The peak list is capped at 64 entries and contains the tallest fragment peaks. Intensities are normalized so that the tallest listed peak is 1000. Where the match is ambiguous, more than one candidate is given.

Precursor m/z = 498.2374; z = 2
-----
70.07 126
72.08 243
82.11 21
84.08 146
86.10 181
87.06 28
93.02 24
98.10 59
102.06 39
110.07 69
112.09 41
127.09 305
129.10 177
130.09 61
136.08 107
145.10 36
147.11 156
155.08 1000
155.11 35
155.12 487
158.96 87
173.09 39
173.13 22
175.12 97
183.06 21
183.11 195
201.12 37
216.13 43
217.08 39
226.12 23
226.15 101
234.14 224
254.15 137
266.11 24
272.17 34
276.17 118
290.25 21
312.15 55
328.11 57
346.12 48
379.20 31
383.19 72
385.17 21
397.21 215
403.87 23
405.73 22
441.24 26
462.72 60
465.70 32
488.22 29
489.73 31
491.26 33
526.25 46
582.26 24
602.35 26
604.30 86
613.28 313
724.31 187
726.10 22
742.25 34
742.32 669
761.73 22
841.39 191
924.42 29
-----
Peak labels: nothing assigned
Matches: unidentified
Precursor neutral mass: 994.460 Da

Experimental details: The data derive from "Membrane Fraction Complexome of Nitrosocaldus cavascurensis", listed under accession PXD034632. The biological source of the sample is Candidatus Nitrosocaldus cavascurensis. Conditions of this sample: material: cell membrane fraction; medium: freshwater medium with 1 mM ammonium chloride and 1 mM pyruvate; setting: bioreactor batch culture at 68 °C, pH 7.0; extract: n-dodecyl-beta-D-maltoside solubilized membrane proteins, blue-native PAGE gel bands. Digestion of the proteins employed trypsin. Instrument | Q Exactive HF. Note that fragments of known charge are reported as if singly charged.